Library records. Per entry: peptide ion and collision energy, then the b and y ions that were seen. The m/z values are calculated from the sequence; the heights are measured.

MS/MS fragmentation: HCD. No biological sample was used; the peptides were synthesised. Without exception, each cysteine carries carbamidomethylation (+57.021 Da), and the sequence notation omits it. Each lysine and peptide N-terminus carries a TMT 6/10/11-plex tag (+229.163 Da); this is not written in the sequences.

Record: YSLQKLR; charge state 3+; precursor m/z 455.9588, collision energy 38
175.119 999 <y1>
539.837 958 <b5^2+>
480.266 624 <b2>
596.379 416 <b6^2+>
487.321 333 <y6^2+>
593.350 291 <b3>
393.234 250 <b1>
721.408 125 <b4>
288.203 83 <y2>
443.805 83 <y5^2+>
387.263 42 <y4^2+>
973.636 42 <y6>

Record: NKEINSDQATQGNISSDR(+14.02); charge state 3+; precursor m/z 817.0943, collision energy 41
189.135 999 <y1>
630.353 719 <b7^2+>
415.760 609 <b3^2+>
762.374 300 <y7>
478.226 240 <y4>
694.383 240 <b8^2+>
529.324 220 <b5^2+>
472.302 180 <b4^2+>
344.213 160 <b1>
830.514 140 <b3>
890.433 130 <y8>
991.480 130 <y9>
351.239 110 <b2^2+>
1062.517 100 <y10>
391.194 90 <y3>
591.310 90 <y5>
705.353 80 <y6>
1190.576 80 <y11>
572.840 70 <b6^2+>
1259.700 70 <b7>
304.162 60 <y2>
729.901 60 <b9^2+>
701.471 50 <b2>
943.598 50 <b4>
1057.641 30 <b5>

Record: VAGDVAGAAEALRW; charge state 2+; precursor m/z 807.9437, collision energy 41
329.239 999 <b1>
572.324 829 <b4>
545.319 310 <y4>
1043.563 310 <y10>
799.451 270 <b7>
400.276 260 <b2>
671.393 240 <b5>
870.488 160 <b8>
742.430 140 <b6>
361.198 130 <y2>
941.525 90 <b9>
1070.568 90 <b10>
1286.649 90 <y13>
944.495 80 <y9>
873.458 70 <y8>
205.097 50 <y1>
1141.605 50 <b11>
1215.612 50 <y12>
474.282 40 <y3>
705.899 40 <b13^2+>
745.399 30 <y6>
816.436 30 <y7>
674.362 20 <y5>
1158.590 20 <y11>